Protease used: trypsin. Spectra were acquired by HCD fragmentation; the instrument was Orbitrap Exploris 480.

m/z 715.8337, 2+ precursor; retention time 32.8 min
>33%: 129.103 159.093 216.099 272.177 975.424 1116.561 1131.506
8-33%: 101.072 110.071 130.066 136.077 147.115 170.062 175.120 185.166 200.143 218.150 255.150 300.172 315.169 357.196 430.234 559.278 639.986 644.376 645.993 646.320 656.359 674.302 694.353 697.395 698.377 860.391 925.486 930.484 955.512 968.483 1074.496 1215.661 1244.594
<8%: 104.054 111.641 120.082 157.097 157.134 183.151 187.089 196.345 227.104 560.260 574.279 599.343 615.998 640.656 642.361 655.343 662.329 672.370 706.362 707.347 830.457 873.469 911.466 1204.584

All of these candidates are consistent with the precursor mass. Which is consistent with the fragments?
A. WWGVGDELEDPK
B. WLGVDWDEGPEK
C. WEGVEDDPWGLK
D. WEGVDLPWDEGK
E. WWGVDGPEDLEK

WLGVDWDEGPEK, labeled B.

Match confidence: 99%
Peaks accounted for:
1131.506	y(10)
272.177	a(2)
129.103	y(1)-H2O
159.093	imm(W)
975.424	y(8)
1244.594	y(11)
860.391	y(7)
559.278	y(5)
674.302	y(6)
357.196	b(3)
430.234	y(4)
300.172	b(2)
147.115	y(1)